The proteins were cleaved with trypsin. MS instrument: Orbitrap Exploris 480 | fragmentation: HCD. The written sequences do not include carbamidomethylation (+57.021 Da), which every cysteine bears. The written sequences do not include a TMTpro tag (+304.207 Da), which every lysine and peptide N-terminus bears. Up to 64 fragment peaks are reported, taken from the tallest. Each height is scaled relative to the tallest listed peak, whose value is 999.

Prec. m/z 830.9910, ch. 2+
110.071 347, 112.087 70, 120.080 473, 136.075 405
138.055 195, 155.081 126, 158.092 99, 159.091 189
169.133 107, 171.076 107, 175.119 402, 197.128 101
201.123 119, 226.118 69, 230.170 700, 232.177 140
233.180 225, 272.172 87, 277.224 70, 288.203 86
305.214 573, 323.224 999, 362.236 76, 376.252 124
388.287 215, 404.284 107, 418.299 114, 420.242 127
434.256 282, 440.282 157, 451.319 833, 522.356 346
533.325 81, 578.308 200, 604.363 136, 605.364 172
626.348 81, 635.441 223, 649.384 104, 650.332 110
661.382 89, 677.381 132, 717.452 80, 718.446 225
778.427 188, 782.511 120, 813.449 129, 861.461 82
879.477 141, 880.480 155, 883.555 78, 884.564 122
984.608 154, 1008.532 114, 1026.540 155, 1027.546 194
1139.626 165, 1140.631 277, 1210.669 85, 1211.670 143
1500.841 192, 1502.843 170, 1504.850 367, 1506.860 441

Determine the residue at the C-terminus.
K, that is, lysine.

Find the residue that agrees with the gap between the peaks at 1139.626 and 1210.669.
The difference is 71.043, which corresponds to alanine (A), residue mass 71.037.

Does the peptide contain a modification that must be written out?
The answer is yes: deamidation on Q1.

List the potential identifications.
Q(+0.98)GSVTTFLAK
Conf.: near certain

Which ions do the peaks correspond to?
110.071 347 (none), 112.087 70 (none), 120.080 473 (imm. F), 136.075 405 (none)
138.055 195 (none), 155.081 126 (none), 158.092 99 (none), 159.091 189 (none)
169.133 107 (none), 171.076 107 (none), 175.119 402 (none), 197.128 101 (none)
201.123 119 (none), 226.118 69 (none), 230.170 700 (none), 232.177 140 (none)
233.180 225 (none), 272.172 87 (none), 277.224 70 (none), 288.203 86 (none)
305.214 573 (tag ion), 323.224 999 (none), 362.236 76 (none), 376.252 124 (none)
388.287 215 (none), 404.284 107 (none), 418.299 114 (none), 420.242 127 (none)
434.256 282 (b1), 440.282 157 (none), 451.319 833 (y1), 522.356 346 (y2)
533.325 81 (none), 578.308 200 (b3), 604.363 136 (none), 605.364 172 (y9-H2O++)
626.348 81 (none), 635.441 223 (y3), 649.384 104 (a4), 650.332 110 (none)
661.382 89 (none), 677.381 132 (b4), 717.452 80 (none), 718.446 225 (none)
778.427 188 (b5), 782.511 120 (y4), 813.449 129 (none), 861.461 82 (b6-H2O)
879.477 141 (b6), 880.480 155 (b6 M+1), 883.555 78 (y5), 884.564 122 (none)
984.608 154 (y6), 1008.532 114 (b7-H2O), 1026.540 155 (b7), 1027.546 194 (b7 M+1)
1139.626 165 (b8), 1140.631 277 (none), 1210.669 85 (b9), 1211.670 143 (none)
1500.841 192 (none), 1502.843 170 (none), 1504.850 367 (none), 1506.860 441 (none)

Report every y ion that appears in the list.
y1, y2, y3, y4, y5 and y6.